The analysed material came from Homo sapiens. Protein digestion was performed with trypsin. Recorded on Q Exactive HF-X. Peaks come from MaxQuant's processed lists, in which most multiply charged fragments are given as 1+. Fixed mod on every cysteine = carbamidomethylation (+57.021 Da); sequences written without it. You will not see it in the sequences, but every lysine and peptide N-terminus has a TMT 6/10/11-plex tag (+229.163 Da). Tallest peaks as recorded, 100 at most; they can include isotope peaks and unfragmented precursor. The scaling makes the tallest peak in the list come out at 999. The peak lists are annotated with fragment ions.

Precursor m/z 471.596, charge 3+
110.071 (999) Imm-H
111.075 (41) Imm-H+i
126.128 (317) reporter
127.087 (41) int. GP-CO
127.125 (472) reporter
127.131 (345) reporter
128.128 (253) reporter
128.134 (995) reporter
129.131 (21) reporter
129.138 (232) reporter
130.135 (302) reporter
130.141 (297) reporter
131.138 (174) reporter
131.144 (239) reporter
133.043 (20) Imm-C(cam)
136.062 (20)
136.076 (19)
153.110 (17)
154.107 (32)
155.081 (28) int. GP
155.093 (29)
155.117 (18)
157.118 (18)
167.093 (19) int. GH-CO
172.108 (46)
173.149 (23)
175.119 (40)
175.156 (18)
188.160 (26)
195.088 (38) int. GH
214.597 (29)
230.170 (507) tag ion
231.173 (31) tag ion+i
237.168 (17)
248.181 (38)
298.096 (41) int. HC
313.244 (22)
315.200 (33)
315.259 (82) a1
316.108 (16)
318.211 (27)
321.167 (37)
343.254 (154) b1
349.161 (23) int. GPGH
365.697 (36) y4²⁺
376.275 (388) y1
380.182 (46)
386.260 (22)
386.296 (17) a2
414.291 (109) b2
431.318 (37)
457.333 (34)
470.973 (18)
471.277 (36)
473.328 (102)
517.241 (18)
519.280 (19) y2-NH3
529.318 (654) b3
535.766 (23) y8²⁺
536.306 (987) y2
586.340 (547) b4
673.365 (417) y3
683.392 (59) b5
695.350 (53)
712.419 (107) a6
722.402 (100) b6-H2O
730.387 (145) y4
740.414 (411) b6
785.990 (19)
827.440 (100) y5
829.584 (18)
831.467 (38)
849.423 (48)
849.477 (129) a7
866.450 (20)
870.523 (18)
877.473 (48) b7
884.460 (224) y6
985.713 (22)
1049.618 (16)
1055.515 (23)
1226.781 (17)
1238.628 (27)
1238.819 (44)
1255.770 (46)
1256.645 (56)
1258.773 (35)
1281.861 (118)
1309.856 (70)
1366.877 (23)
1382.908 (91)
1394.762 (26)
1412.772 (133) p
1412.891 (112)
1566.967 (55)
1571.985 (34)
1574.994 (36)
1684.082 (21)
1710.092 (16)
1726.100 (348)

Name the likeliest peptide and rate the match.
LADGPGHCK (prob. 99%)

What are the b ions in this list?
b1, b2, b3, b4, b5, b6 and b7.

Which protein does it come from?
CD5 antigen-like (CD5L, O43866), residues 140 to 148.

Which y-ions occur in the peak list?
y1, y2, y3, y4, y5, y6 and y8.